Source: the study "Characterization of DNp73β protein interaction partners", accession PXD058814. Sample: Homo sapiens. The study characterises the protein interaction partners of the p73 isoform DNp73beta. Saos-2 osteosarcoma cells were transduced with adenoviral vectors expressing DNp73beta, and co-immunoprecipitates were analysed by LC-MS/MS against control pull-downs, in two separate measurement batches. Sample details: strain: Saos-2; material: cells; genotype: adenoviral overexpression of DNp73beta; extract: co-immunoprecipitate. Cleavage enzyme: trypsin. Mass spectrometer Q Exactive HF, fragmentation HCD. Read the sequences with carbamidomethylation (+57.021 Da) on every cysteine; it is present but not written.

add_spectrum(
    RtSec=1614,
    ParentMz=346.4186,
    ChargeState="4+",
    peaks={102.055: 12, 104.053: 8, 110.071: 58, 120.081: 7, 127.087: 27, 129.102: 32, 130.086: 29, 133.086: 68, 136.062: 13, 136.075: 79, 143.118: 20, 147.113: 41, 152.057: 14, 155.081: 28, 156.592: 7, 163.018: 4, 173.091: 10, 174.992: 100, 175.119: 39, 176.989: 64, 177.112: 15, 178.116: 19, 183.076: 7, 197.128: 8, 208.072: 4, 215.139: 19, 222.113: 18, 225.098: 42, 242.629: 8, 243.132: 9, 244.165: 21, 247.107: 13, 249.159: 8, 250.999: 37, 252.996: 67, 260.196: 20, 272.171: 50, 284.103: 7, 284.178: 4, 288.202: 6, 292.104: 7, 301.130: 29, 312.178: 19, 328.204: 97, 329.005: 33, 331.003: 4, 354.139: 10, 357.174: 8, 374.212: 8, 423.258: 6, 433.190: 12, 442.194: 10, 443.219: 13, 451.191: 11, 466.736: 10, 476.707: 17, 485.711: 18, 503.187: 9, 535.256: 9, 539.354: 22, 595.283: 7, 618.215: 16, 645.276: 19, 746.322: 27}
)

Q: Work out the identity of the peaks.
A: y1 175.119, y2 312.178, y2++ 156.592, y3 443.219, y3++ 222.113, y5 645.276, y6 746.322, y7++ 442.194, y8++ 485.711, b2 243.132, y7-H2O++ 433.190, y8-H2O++ 476.707, a2 215.139, E immonium 102.055, M immonium 104.053, H immonium 110.071

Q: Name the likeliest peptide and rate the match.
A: LEAVSHTSDMHR [confident]

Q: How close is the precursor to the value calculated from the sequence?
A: The error is +3.2 ppm relative to the theoretical m/z of 346.4175.

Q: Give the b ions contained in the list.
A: b2.

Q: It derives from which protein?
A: Adenylyl cyclase-associated protein 1 (CAP1, Q01518), residues 18 to 29.

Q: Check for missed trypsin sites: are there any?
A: It has none.